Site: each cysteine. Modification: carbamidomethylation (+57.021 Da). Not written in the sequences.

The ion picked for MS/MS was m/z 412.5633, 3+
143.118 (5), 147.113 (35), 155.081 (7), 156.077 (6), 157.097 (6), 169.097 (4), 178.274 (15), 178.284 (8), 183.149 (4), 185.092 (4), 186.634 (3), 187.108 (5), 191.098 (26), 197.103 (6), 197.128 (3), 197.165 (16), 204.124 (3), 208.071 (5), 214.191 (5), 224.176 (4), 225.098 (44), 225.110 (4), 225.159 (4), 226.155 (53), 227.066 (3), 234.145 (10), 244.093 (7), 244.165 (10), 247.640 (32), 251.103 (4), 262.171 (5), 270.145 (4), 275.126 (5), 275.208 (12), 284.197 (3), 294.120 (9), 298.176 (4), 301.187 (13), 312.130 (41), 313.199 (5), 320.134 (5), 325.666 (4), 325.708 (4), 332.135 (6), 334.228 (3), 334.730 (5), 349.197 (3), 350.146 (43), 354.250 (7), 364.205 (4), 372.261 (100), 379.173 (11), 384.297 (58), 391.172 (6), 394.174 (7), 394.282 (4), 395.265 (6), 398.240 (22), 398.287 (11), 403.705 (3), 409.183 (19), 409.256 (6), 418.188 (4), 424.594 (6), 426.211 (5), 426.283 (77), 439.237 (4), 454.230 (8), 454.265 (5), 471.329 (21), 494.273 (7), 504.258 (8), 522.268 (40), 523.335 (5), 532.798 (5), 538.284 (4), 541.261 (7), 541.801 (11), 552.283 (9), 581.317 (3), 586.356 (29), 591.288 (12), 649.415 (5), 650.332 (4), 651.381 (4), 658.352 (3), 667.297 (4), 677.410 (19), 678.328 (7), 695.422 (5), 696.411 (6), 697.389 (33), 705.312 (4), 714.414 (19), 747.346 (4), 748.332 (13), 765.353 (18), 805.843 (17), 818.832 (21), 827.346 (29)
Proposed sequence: SHSPIQDVPKK (prob. 99%)
Modifications: none; Chemical formula: C54H90N16O17; Calculated mass: 1234.6670 Da; Error: +0.9 ppm; Intensity explained: 40%; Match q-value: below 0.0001; Source protein: E3 ubiquitin-protein ligase TRAIP (TRAIP, Q9BWF2); Observed mass: 1234.668 Da; Order not shown by the fragments: S1-H2
Marked peaks: 147.113 (y1) | 275.208 (y2) | 372.261 (y3) | 186.634 (y3++) | 471.329 (y4) | 586.356 (y5) | 714.414 (y6) | 225.098 (b2) | 312.130 (b3) | 409.183 (b4) | 522.268 (b5) | 650.332 (b6) | 325.666 (b6++) | 765.353 (b7) | 354.250 (y3-H2O) | 696.411 (y6-H2O) | 697.389 (y6-NH3) | 349.197 (y6-NH3++) | 454.265 (y8-NH3++) | 294.120 (b3-H2O) | 391.172 (b4-H2O) | 504.258 (b5-H2O) | 747.346 (b7-H2O) | 748.332 (b7-NH3) | 197.103 (a2) | 494.273 (a5) | 298.176 (int. SPI) | 454.230 (int. PIQD)

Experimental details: Species listed for the study: Homo sapiens and Mus musculus. Sample details: genotype: JMJD5 catalytically dead mutant. The peptides come from proteins digested with trypsin. The peptide ions were fragmented by HCD; the mass spectrometer was Orbitrap Fusion Lumos.